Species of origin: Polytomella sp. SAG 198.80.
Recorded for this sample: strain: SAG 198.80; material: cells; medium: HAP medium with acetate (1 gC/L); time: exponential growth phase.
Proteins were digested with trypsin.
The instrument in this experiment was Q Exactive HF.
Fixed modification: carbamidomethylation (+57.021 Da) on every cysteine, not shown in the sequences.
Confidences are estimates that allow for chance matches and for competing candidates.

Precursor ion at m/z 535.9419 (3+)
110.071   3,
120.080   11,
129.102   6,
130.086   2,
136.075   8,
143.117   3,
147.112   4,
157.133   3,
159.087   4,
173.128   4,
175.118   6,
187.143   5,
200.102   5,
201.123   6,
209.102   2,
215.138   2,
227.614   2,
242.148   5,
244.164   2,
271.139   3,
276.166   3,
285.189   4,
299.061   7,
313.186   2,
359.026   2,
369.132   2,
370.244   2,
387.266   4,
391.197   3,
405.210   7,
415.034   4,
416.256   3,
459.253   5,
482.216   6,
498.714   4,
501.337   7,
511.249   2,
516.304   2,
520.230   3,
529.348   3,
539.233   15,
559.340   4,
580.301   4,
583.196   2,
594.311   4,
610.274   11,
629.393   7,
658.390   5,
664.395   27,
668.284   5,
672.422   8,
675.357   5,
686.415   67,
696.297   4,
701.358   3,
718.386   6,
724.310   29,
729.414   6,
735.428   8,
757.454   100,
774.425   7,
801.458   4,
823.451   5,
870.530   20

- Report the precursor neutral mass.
  Take the m/z, subtract 1.00728, multiply what remains by 3, and you get 1604.804 Da.

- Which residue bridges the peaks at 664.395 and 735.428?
  The distance between the peaks is 71.033, which fits the residue mass of alanine (A), 71.037.

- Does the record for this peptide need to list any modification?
  No modifications to list.

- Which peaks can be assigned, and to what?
  imm H at 110.071, imm F at 120.080, y1-H2O at 129.102, y1-NH3 at 130.086, imm Y at 136.075, y1 at 147.112, b2 at 209.102, internal IGA at 242.148, b3 at 369.132, y3-H2O at 370.244, internal YLQ at 405.210, b4 at 482.216, y4 at 501.337, b5 at 539.233, b6 at 610.274, y5 at 664.395, b7 at 724.310, y6 at 735.428

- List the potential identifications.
  HACIGANFAYLQIK (confidence 99%)